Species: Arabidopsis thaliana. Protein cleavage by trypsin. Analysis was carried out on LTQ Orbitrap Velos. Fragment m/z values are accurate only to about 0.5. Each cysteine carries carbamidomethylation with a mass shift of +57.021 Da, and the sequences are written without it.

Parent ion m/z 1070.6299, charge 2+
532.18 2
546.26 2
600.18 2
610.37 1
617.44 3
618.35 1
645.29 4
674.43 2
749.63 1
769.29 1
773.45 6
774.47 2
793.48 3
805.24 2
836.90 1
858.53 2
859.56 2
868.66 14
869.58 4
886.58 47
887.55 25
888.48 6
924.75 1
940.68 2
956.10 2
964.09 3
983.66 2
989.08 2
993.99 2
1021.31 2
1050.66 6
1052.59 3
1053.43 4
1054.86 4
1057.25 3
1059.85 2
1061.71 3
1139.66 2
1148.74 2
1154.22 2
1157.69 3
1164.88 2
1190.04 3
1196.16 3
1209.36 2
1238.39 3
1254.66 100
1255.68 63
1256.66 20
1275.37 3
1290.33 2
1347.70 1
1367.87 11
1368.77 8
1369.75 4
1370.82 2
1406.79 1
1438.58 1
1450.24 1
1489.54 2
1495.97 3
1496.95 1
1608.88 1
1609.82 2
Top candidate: LYGVVLKLPPPAVPVTASYR (90%)
PTMs: none; Precursor error: -0.2 ppm; Backbone bonds with an ion: 5 of 19; Order not shown by the fragments: L1-L6, P10-V13, P14-R20
Assignments: a6 617.44; b6 645.29; b7 773.45; b7+i 774.47; y7 793.48; b8-18 868.66; b8 886.58; b8+i 887.55; b9 983.66; precursor-18(2+) 1061.71; y11-18 1139.66; y11 1157.69; y12 1254.66; y12+i 1255.68; y13 1367.87; y13+i 1368.77; y14 1495.97; y14+i 1496.95